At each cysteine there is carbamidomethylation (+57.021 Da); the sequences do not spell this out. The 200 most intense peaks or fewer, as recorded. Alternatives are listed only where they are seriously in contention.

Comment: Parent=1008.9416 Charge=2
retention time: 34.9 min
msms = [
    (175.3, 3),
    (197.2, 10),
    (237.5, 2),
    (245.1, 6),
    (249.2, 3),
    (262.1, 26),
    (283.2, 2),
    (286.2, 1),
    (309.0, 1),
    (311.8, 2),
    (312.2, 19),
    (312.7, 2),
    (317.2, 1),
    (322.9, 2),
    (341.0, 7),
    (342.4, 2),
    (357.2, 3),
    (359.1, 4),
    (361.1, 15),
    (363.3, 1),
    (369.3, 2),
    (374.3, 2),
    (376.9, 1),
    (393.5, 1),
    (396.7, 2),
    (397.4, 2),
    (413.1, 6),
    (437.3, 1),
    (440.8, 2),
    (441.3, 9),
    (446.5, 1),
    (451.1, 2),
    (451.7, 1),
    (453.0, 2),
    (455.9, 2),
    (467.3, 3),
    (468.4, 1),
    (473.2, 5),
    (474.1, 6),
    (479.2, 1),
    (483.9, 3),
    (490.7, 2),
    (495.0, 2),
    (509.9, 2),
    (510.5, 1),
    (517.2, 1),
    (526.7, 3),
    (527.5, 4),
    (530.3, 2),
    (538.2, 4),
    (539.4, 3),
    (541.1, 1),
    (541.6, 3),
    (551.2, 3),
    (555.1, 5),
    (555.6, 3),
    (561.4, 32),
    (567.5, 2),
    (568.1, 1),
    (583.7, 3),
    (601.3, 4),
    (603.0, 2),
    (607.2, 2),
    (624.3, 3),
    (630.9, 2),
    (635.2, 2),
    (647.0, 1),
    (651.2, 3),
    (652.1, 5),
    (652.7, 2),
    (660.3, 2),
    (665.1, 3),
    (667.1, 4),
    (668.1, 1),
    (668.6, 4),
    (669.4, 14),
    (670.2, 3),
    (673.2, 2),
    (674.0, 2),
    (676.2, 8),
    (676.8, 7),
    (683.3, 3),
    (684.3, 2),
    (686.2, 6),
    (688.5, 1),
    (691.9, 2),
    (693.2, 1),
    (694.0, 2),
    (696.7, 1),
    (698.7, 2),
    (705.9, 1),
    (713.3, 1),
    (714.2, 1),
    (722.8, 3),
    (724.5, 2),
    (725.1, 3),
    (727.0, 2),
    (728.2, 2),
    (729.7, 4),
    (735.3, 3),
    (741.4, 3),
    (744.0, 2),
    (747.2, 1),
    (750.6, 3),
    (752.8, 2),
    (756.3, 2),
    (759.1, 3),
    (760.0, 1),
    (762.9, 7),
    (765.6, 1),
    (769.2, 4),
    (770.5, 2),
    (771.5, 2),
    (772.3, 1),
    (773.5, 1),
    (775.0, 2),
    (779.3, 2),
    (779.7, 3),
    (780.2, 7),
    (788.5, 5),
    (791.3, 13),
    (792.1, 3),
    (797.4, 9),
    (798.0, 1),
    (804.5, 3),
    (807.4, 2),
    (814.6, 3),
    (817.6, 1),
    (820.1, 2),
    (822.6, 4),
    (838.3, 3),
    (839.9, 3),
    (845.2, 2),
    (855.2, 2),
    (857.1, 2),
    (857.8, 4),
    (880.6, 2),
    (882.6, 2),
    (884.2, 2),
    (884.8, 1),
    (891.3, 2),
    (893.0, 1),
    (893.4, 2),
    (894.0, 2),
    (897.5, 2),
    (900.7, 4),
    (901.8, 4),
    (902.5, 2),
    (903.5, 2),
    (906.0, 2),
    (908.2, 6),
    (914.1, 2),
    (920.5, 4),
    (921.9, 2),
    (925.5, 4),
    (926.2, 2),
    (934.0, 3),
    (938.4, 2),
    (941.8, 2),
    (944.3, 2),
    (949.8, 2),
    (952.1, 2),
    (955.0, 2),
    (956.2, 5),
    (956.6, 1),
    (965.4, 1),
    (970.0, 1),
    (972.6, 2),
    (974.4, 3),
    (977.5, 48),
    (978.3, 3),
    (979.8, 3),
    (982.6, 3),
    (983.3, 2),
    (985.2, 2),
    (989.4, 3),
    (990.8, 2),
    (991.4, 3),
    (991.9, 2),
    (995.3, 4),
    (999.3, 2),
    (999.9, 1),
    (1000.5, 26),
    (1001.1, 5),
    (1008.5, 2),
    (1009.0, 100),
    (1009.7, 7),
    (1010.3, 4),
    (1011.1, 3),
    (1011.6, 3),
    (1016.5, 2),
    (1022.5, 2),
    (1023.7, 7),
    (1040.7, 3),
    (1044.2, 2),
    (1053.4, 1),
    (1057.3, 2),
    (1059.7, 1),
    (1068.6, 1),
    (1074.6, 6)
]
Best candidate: PVDENNQQDGEDDSLVSR 99%
Mods: none
Chemical formula: C79H125N25O37
Calculated mass: 2015.8668 Da
Precursor error: +0.9 ppm
Explained intensity: 32%
From protein: Nuclear pore complex protein Nup98-Nup96 (Nup98, Q6PFD9)
Location: 640-657
Neutral mass: 2015.869 Da
Residues the ladder does not order: P1-V2, S17-R18
Peak labels: 197.2 b2; 245.1 y2-NH3; 262.1 y2; 312.2 b3; 361.1 y3; 413.1 a4; 441.3 b4; 474.1 y4; 538.2 b5-NH3; 555.1 b5; 561.4 y5; 652.1 b6-NH3; 669.4 b6; 676.2 y6; 791.3 y7; 797.4 b7; 908.2 b8-NH3; 920.5 y8; 925.5 b8; 977.5 y9; 978.3 y9 iso1; 1074.6 y10-H2O

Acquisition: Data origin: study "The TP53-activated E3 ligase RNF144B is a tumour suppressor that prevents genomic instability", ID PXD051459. Organism(s): Mus musculus. Recorded for this sample: material: oncogene-expressing (E1A, HRas G12V) mouse embryonic fibroblasts; genotype: control shRNA (Renilla); medium: DMEM with 10% FBS. The peptides come from proteins digested with trypsin. Instrument and fragmentation method: Orbitrap Eclipse, HCD. MS2 resolution: low (0.5 m/z tolerance).